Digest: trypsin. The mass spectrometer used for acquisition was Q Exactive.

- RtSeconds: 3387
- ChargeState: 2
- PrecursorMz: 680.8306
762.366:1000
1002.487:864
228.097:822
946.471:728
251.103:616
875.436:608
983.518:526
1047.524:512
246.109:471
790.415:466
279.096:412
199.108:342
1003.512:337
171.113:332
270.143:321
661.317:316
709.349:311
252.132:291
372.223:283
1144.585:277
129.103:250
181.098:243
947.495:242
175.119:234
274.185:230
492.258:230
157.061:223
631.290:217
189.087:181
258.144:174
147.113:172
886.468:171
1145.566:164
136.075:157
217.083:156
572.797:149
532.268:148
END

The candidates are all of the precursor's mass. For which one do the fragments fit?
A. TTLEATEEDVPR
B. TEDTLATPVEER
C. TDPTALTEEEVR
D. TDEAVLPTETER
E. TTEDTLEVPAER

The answer is C, TDPTALTEEEVR. Count the b and y ions that match: 1 for A, 3 for B, 11 for C, 4 for D and 2 for E.

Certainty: high
Annotated peaks: 175.119 y1 | 189.087 a2 | 217.083 b2 | 252.132 internal PTA-H2O | 270.143 internal PTA | 274.185 y2 | 532.268 y4 | 572.797 y10^2+ | 661.317 y5 | 762.366 y6 | 875.436 y7 | 946.471 y8 | 1047.524 y9 | 1144.585 y10